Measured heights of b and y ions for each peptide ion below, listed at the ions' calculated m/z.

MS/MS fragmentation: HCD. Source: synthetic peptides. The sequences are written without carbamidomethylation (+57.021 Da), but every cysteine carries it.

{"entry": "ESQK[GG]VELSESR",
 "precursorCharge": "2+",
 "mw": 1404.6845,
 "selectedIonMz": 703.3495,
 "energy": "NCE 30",
 "peaks": [[175.119,50,"y1"],[217.082,10,"b2"],[262.151,210,"y2"],[345.140,20,"b3"],[391.194,100,"y3"],[478.226,420,"y4"],[531.283,120,"y8++"],[587.278,110,"b4"],[591.310,380,"y5"],[595.312,90,"y9++"],[638.828,80,"y10++"],[686.347,80,"b5"],[720.352,999,"y6"],[815.389,20,"b6"],[819.421,799,"y7"],[928.473,20,"b7"],[1061.559,260,"y8"],[1189.617,20,"y9"]]}

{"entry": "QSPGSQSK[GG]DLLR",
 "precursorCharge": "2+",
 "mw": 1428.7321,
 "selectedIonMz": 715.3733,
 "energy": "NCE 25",
 "peaks": [[175.119,50,"y1"],[216.098,40,"b2"],[288.203,20,"y2"],[370.172,10,"b4"],[401.287,30,"y3"],[516.314,30,"y4"],[530.791,20,"y8++"],[607.828,999,"y10++"],[651.344,50,"y11++"],[845.484,70,"y6"],[973.543,30,"y7"],[1060.575,20,"y8"],[1117.596,20,"y9"],[1214.649,140,"y10"]]}

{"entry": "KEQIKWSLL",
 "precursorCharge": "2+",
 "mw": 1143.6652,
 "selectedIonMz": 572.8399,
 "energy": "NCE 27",
 "peaks": [[132.102,206,"y1"],[245.186,467,"y2"],[258.145,152,"b2"],[332.218,98,"y3"],[386.203,217,"b3"],[407.235,98,"b6++"],[450.751,217,"b7++"],[499.287,869,"b4"],[507.293,999,"b8++"],[508.792,11,"y8++"],[518.297,206,"y4"],[627.382,456,"b5"],[646.392,521,"y5"],[759.476,261,"y6"],[813.462,293,"b6"],[887.535,413,"y7"],[900.494,348,"b7"],[1013.578,130,"b8"],[1016.578,532,"y8"]]}

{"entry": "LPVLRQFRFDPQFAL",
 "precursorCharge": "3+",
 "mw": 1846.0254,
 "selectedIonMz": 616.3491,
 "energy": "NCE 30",
 "peaks": [[132.102,190,"y1"],[203.139,170,"y2"],[211.144,10,"b2"],[350.207,20,"y3"],[505.817,10,"b8++"],[575.319,10,"y5"],[636.864,559,"b10++"],[685.391,50,"b11++"],[749.420,999,"b12++"],[818.952,20,"y13++"],[822.954,470,"b13++"],[858.473,330,"b14++"],[867.478,40,"y14++"]]}